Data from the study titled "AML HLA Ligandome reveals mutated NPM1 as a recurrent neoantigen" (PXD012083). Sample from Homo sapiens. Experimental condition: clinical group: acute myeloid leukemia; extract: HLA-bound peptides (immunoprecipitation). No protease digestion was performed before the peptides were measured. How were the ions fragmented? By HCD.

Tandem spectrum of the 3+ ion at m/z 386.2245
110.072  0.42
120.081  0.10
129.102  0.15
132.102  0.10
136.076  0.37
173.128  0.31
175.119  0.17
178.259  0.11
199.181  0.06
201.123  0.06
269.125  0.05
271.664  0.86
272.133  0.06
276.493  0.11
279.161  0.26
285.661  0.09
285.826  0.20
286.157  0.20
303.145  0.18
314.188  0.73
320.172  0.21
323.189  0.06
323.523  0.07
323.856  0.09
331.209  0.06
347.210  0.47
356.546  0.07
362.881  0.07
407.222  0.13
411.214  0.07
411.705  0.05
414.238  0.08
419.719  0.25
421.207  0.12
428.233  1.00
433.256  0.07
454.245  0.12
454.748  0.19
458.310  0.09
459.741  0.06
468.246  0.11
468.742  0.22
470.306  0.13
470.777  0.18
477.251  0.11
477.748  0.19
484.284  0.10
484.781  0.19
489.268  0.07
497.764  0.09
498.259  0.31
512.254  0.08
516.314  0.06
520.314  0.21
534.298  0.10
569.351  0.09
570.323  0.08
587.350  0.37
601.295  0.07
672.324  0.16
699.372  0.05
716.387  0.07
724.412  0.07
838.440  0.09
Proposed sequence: YRLHERLVA (0.99)
Modifications: none
Formula: C52H85N17O13
Calculated monoisotopic mass: 1155.6513 Da
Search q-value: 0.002
Observed mass: 1155.652 Da
Residues whose order the peaks leave open: Y1-R2, V8-A9
Annotation: 110.07 (H immonium), 136.08 (Y immonium), 285.66 (b4^2), 303.15 (b2-NH3), 320.17 (b2), 419.72 (b6-NH3^2), 428.23 (b6^2), 433.26 (b3), 458.31 (y4), 484.78 (b7^2), 570.32 (b4), 587.35 (y5), 724.41 (y6), 838.44 (b6-NH3)